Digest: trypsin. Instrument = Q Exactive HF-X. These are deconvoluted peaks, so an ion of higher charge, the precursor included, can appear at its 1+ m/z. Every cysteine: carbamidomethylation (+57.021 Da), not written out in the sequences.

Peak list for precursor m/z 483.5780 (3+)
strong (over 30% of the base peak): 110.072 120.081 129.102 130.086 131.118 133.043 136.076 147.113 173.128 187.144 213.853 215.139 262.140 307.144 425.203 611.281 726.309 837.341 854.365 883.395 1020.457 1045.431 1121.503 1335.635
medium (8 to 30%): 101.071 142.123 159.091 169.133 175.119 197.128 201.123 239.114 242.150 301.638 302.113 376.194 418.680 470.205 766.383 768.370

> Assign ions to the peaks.
Q immonium (101.071), H immonium (110.072), y1-H2O (129.102), y1-NH3 (130.086), C(cam) immonium (133.043), Y immonium (136.076), y1 (147.113), a2 (187.144), b2-H2O (197.128), b2 (215.139), TH internal (239.114), IQ internal (242.150), y2 (307.144), y3 (470.205), y6 (768.370), y7 (883.395), y8 (1020.457), y9 (1121.503), y11 (1335.635)

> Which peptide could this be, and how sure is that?
ITITHN(+0.98)GIQYCK (confidence 0.99)

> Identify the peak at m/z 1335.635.
That's y11 at m/z 1335.635, in other words the last 11 residues (TITHNGIQYCK), charge 1+.

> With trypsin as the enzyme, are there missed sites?
Missed cleavages: none.

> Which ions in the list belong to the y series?
y1, y2, y3, y6, y7, y8, y9 and y11.

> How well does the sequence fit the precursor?
The calculated m/z equals 483.5783; accordingly, the error equals -0.5 ppm.